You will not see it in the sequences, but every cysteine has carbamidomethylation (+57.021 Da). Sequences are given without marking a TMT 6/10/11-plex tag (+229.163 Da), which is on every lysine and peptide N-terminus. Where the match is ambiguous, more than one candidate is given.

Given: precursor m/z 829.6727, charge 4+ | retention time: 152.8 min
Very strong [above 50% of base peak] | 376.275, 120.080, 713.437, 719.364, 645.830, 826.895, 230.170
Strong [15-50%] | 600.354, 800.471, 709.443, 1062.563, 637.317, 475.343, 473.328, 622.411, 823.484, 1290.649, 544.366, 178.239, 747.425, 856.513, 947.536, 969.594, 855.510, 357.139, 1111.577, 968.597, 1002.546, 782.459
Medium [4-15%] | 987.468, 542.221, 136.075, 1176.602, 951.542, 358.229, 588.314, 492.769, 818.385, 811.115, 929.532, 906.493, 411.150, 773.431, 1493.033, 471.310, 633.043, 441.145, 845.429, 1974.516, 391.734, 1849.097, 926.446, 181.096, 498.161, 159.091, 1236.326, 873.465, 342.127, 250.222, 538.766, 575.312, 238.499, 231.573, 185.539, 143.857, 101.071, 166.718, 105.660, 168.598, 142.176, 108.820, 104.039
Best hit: QLEISFDNNFLIPSGDGQCQNSFVK
ID confidence: 99%
Close rivals: n/a
Modified residues: only the fixed ones; Backbone bonds with an ion: 17 of 24; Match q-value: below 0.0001; Source protein: Cubilin (CUBN, A0ABI7YTC7); Species: Felis catus; Residues whose order the peaks leave open: F10-I12, P13-Q18
Annotation:
mz,ion
376.275,y1
475.343,y2
622.411,y3
709.443,y4
823.484,y5
951.542,y6
1111.577,y7
826.895,y13^2
358.229,b1
471.310,b2
600.354,b3
713.437,b4
800.471,b5
947.536,b6
1062.563,b7
1176.602,b8
1290.649,b9
818.385,y13-17^2
782.459,b5-18
929.532,b6-18
357.139,PSGD internal
542.221,PSGDGQ internal
101.071,immonium Q
120.080,immonium F
230.170,intact tag

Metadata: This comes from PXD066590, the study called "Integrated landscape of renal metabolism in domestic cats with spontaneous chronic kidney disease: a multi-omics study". Source species: Felis catus. Sample details: material: kidney cortex. Peptides were produced with trypsin as the protease. The instrument was Orbitrap Fusion Lumos.